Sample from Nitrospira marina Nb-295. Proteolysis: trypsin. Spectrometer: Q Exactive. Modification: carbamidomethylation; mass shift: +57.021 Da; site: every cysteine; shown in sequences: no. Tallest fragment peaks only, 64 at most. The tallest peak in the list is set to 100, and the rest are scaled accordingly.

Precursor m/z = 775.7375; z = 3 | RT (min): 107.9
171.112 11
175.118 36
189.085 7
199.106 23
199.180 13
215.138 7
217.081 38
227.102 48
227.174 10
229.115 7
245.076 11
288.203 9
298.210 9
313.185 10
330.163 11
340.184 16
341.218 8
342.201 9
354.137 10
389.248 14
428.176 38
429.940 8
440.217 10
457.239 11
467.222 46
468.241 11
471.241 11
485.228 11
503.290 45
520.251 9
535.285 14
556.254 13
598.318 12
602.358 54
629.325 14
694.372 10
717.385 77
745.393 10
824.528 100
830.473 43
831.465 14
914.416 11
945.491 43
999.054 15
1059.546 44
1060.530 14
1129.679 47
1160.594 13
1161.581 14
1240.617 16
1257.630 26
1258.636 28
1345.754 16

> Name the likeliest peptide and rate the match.
1) EGANLIILDEPTNDLDVNTLR: firm, 99%

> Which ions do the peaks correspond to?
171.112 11 internal PT-CO
175.118 36 y1
189.085 7 ?
199.106 23 internal PT
199.180 13 internal LI-CO
215.138 7 internal TL
217.081 38 internal DE-CO
227.102 48 internal EP
227.174 10 internal LI
229.115 7 internal LD
245.076 11 internal DE
288.203 9 y2
298.210 9 ?
313.185 10 ?
330.163 11 ?
340.184 16 ?
341.218 8 internal NLI
342.201 9 internal ILD
354.137 10 b4-H2O
389.248 14 y3
428.176 38 internal PTND
429.940 8 ?
440.217 10 ?
457.239 11 a5
467.222 46 b5-H2O
468.241 11 ?
471.241 11 internal ILDE
485.228 11 b5
503.290 45 y4
520.251 9 ?
535.285 14 ?
556.254 13 ?
598.318 12 b6
602.358 54 y5
629.325 14 y11++
694.372 10 b7-NH3
717.385 77 y6
745.393 10 ?
824.528 100 ?
830.473 43 y7
831.465 14 ?
914.416 11 ?
945.491 43 y8
999.054 15 ?
1059.546 44 y9
1060.530 14 ?
1129.679 47 ?
1160.594 13 y10
1161.581 14 ?
1240.617 16 y11-NH3
1257.630 26 y11
1258.636 28 y11 M+1
1345.754 16 ?

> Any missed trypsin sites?
The peptide contains none.